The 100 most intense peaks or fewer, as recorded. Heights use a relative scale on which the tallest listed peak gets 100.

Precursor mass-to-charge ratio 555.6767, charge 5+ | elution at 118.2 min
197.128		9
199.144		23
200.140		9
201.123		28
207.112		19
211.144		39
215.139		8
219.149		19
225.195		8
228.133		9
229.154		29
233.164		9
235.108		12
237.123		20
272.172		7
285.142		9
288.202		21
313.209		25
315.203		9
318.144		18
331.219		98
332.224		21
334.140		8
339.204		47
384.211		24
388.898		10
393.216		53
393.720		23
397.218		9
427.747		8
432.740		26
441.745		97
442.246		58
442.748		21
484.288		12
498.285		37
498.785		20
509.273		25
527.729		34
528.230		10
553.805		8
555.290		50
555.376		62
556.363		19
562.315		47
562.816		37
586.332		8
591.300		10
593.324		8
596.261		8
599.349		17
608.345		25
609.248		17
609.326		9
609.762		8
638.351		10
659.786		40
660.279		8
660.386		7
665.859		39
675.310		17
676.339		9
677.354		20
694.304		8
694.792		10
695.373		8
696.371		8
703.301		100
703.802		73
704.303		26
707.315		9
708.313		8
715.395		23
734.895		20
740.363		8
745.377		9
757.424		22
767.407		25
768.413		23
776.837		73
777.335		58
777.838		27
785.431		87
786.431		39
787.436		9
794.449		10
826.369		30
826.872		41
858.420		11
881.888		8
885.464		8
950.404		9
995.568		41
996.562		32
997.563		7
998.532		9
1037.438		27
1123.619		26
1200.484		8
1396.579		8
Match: KIHFSTAPIQVFSTYSNEDYDRR, probable
Modified residues: none
Chemical formula: C124H184N34O39
Calculated monoisotopic mass: 2773.3460 Da
Intensity explained: 64%
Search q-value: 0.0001
Organism: Mus musculus
Neutral mass: 2773.347 Da
Order taken from the database: K1-A7, T14-Y15, S16-D21
Assigned peaks: 331.219 is y2; 527.729 is y8^2; 659.786 is y10^2; 703.301 is y11^2; 776.837 is y12^2; 826.369 is y13^2; 785.431 is b7; 393.216 is b7^2; 441.745 is b8^2; 995.568 is b9; 498.285 is b9^2; 1123.619 is b10; 562.315 is b10^2; 313.209 is y2-18; 591.300 is y4-18; 707.315 is y5-17; 1200.484 is y9-17; 694.792 is y11-17^2; 881.888 is y14-17^2; 384.211 is b7-18^2; 432.740 is b8-18^2; 553.805 is b10-17^2; 200.140 is int. QV-28; 207.112 is int. FS-28; 211.144 is int. PI; 228.133 is int. QV; 235.108 is int. FS; 339.204 is int. PIQ; 332.224 is y2+i; 393.720 is b7^2+i; 442.246 is b8^2+i; 442.748 is b8^2+2i; 498.785 is b9^2+i; 528.230 is y8^2+i; 562.816 is b10^2+i; 703.802 is y11^2+i; 704.303 is y11^2+2i; 777.335 is y12^2+i; 777.838 is y12^2+2i; 786.431 is b7+i; 787.436 is b7+2i; 826.872 is y13^2+i; 996.562 is b9+i; 997.563 is b9+2i

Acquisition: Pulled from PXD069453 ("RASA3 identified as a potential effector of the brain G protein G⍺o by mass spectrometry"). Organism of origin: Mus musculus. Conditions of this sample: material: whole brain lysate immunoprecipitate; treatment: anti-Gαo IP, GDP; dose: 100 µM nucleotide; extract: gel plug in-gel tryptic digest. Peptides were generated by digestion with trypsin. The instrument in this experiment was Q Exactive Plus.